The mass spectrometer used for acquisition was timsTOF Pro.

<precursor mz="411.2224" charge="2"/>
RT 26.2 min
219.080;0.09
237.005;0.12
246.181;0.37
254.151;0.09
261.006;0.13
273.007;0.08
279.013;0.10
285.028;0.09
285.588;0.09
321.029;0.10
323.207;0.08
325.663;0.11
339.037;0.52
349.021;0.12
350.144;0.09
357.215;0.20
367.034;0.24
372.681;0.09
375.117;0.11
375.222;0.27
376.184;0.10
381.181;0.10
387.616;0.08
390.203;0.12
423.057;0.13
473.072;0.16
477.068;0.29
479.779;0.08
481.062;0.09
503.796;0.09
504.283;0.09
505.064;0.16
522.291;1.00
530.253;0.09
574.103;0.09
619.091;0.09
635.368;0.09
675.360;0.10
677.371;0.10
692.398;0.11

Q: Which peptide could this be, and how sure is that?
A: EGIFEVK
Est. probability: 0.99
Could also be: none

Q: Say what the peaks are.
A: {"246.181": "y2", "357.215": "y3-18", "375.222": "y3", "376.184": "int(FEV)", "390.203": "int(IFE)", "504.283": "y4-18", "522.291": "y4", "635.368": "y5", "692.398": "y6"}

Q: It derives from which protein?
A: Uncharacterized protein (A0A0D3BE26, Brassica oleracea), residues 259 to 265; the same sequence is also encoded elsewhere (other genes: 46).